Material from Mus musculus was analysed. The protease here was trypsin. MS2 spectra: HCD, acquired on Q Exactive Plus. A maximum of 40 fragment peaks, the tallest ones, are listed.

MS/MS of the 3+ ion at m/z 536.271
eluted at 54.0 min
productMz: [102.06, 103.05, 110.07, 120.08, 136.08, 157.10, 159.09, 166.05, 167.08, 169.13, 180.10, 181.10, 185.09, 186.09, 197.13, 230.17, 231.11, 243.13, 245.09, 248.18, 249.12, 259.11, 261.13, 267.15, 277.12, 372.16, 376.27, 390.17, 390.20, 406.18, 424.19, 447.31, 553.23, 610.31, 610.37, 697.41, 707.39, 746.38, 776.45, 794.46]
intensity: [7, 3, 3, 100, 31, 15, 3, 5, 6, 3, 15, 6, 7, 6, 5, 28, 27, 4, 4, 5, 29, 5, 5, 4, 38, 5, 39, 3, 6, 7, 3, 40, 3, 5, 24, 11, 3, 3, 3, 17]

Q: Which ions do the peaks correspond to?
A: 376.27 -> y1+ +K[TMT6plex] | 447.31 -> y2+ +A | 610.37 -> y3+ +Y | 697.41 -> y4+ +S | 794.46 -> y5+ +P | 277.12 -> b2+ +EF | 424.19 -> b3+ +F | 553.23 -> b4+ +E | 776.45 -> y5-H2O+ | 259.11 -> b2-H2O+ | 406.18 -> b3-H2O+ | 102.06 -> a1+ | 249.12 -> a2+ | 157.10 -> int. PS-CO | 167.08 -> int. PS-H2O | 185.09 -> int. PS | 243.13 -> int. EI | 245.09 -> int. M[Oxidation]P | 261.13 -> int. IM[Oxidation] | 372.16 -> int. EIM[Oxidation]-H2O | 390.17 -> int. EIM[Oxidation] | 390.20 -> int. FEI | 120.08 -> immonium F | 136.08 -> immonium Y | 230.17 -> whole tag

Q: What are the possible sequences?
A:
1) EFFEIM[Oxidation]PSYAK[TMT6plex] - 99%

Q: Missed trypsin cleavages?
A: Zero.

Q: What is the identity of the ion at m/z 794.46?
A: The peak at m/z 794.46 belongs to y5+, i.e. the last 5 residues (PSYAK), charge 1+.

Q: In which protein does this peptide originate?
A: Propionyl-CoA carboxylase beta chain, mitochondrial (Pccb, Q99MN9), residues 330 to 340.